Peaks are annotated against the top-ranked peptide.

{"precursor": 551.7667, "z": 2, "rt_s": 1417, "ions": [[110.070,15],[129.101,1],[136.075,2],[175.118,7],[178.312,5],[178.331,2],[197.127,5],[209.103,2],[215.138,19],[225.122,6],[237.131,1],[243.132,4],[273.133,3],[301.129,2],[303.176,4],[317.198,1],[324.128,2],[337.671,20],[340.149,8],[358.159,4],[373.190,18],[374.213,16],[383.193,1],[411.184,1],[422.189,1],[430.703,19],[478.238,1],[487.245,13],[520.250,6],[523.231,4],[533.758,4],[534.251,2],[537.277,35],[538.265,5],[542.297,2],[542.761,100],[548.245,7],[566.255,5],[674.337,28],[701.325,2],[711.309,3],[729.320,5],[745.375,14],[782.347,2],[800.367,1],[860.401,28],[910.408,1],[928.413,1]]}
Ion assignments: y1+ +R at 175.118, y2+ +Q at 303.176, y3+ +A at 374.213, y4+ +Y at 537.277, y5+ +H at 674.337, y5++ at 337.671, y6+ +A at 745.375, y6++ at 373.190, y7+ +D at 860.401, y7++ at 430.703, y8++ +L at 487.245, b2+ +EL at 243.132, b3+ +D at 358.159, b5+ +AH at 566.255, b6+ +Y at 729.320, b8+ +AQ at 928.413, y4-NH3+ at 520.250, y7-NH3++ at 422.189, y8-H2O++ at 478.238, b2-H2O+ at 225.122, b3-H2O+ at 340.149, b4-H2O+ at 411.184, b5-H2O+ at 548.245, b6-H2O+ at 711.309, b7-H2O+ at 782.347, b8-H2O+ at 910.408, a2+ at 215.138, a6+ at 701.325, parent-H2O++ at 542.761, int. AH at 209.103, int. HY-CO at 273.133, int. HY at 301.129, int. DAH at 324.128, H immonium at 110.070, Y immonium at 136.075
Peptide matches:
1. ELDAHYAQR (confidence 0.99)
Formula: C47H71N15O16
Theoretical neutral mass: 1101.5203 Da
Mass error: -1.3 ppm
Backbone bonds with an ion: 8 of 8
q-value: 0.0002
Termini: one end was not made by the enzyme
Residues whose order the peaks leave open: none

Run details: Species listed for the study: Yarrowia lipolytica and Rhodotorula toruloides. Experimental condition: strain: IFO0880; material: cells; method: label-free data-dependent acquisition, Orbitrap Fusion Lumos. Enzymatic digestion was performed using trypsin. The data were collected using HCD fragmentation.